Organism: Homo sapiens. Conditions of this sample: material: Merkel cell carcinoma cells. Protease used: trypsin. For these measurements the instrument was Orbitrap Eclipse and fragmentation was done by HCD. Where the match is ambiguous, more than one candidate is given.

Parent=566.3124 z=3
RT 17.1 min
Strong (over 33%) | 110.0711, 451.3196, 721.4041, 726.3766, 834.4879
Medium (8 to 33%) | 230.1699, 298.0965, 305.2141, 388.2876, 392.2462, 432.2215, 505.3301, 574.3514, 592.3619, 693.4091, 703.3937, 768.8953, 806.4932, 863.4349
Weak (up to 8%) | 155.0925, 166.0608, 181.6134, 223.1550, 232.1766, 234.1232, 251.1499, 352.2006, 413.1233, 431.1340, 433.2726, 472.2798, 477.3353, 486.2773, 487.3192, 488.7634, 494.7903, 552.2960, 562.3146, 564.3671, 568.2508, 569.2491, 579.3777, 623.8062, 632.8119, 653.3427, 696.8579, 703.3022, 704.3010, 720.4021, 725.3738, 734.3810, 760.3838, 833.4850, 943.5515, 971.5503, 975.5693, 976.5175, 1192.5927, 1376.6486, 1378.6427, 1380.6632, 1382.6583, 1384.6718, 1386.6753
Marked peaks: {"110.0711": "H immonium", "223.1550": "int(LH-CO)", "251.1499": "int(LH)", "298.0965": "int(HC(+57.02))", "305.2141": "whole tag", "392.2462": "b1+", "413.1233": "int(HC(+57.02)D)", "432.2215": "y4++", "451.3196": "y1+", "477.3353": "a2+", "486.2773": "b6++", "487.3192": "b2-H2O+", "488.7634": "y5++", "505.3301": "b2+", "564.3671": "a3+", "574.3514": "b3-H2O+", "592.3619": "b3+", "623.8062": "b8++", "653.3427": "y8++", "693.4091": "a4+", "703.3937": "b4-H2O+", "721.4041": "b4+", "726.3766": "y3+", "806.4932": "a5+", "834.4879": "b5+", "863.4349": "y4+", "943.5515": "a6+", "971.5503": "b6+", "976.5175": "y5+", "1192.5927": "y7+"}
First choice: (+304.21)-SLSELHC(+57.02)DK(+304.21)
Estimated confidence: confident
PTMs: a TMTpro tag on the N-terminus, carbamidomethylation on C7 and a TMTpro tag on K9 | Chemical formula: C60[13C]14H123N15[15N]4O23S | Matched intensity: 81% | Backbone bonds with an ion: 7 of 8 | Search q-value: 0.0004 | Species: Bos taurus | Measured neutral mass: 1695.915 Da | Cleavage: one end was not made by the enzyme | Residues whose order the peaks leave open: C7-D8